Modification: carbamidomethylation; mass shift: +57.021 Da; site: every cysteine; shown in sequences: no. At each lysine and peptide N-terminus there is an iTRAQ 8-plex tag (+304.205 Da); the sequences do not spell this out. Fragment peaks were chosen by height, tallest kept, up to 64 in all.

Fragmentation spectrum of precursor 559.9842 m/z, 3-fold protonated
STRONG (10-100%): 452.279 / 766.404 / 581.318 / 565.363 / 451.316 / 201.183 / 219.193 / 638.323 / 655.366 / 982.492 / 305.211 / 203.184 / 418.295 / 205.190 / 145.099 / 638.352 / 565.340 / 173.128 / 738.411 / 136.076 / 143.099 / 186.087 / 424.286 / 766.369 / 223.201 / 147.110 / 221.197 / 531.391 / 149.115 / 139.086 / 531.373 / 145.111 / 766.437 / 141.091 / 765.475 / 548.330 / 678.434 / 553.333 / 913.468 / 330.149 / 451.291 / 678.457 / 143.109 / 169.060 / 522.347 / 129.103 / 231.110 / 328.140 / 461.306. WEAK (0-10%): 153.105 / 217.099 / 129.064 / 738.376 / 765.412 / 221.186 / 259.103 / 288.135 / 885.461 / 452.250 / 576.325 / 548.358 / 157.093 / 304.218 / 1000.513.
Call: FEGQFSINK [99%]
Modifications: only the fixed ones | Calculated monoisotopic mass: 1676.9347 Da | Intensity explained: 43% | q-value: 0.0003 | Protein: Endoplasmic reticulum-Golgi intermediate compartment protein (ERGIC1, A0ABI7YZG3) | Position in protein: 155-163 | Organism: Felis catus | Neutral mass: 1676.931 Da | Residues the ladder does not order: none
Peak identities: {"y1": 451.316, "y2": 565.363, "y3": 678.434, "y4": 765.475, "b1": 452.279, "b2": 581.318, "b3": 638.352, "b4": 766.404, "b5": 913.468, "b6": 1000.513, "y2-NH3": 548.330, "b6-H2O": 982.492, "a1": 424.286, "a2": 553.333, "a4": 738.411, "cleaved tag": 305.211}

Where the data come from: Organism of origin: Felis catus. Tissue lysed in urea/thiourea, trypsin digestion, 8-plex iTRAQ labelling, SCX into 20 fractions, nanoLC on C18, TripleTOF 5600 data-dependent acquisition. Recorded for this sample: time: 7 days post-infection. The enzyme used for digestion was trypsin. The mass spectrometer used for acquisition was TripleTOF 5600.